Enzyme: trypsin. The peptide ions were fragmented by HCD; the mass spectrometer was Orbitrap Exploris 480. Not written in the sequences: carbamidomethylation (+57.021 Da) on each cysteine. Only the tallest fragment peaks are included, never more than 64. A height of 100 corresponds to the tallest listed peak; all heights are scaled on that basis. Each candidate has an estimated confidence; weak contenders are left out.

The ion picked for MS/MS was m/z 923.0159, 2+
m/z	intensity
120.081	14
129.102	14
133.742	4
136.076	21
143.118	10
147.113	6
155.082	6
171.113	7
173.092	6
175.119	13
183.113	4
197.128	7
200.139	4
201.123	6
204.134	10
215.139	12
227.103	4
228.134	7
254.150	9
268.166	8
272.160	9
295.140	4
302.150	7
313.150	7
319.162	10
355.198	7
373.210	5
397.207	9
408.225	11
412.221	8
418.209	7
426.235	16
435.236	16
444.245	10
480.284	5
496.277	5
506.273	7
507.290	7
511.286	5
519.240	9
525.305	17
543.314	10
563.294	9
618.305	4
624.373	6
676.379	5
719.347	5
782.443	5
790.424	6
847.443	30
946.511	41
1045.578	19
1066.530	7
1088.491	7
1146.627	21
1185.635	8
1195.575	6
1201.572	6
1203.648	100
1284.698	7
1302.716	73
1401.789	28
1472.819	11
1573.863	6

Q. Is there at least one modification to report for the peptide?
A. None to report.

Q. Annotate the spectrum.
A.
175.119  y(1) +R
435.236  y(3) +PY
506.273  y(4) +A
563.294  y(5) +G
676.379  y(6) +L
790.424  y(7) +N
847.443  y(8) +G
946.511  y(9) +V
1045.578  y(10) +V
1146.627  y(11) +T
1203.648  y(12) +G
1302.716  y(13) +V
1401.789  y(14) +V
1472.819  y(15) +A
1573.863  y(16) +T
272.160  b(3) +GTI
373.210  b(4) +T
444.245  b(5) +A
543.314  b(6) +V
418.209  y(3)-NH3
1185.635  y(12)-H2O
1284.698  y(13)-H2O
254.150  b(3)-H2O
355.198  b(4)-H2O
426.235  b(5)-H2O
525.305  b(6)-H2O
624.373  b(7)-H2O
782.443  b(9)-H2O
143.118  internal AV-CO
155.082  internal TA-H2O
171.113  internal AV
173.092  internal TA
183.113  internal TV-H2O
197.128  internal TI-H2O
200.139  internal NL-CO
201.123  internal TV
215.139  internal TI
228.134  internal NL
136.076  imm(Y)

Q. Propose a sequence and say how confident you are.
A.
  GTITAVVGTVVGNLGAPYR | 99%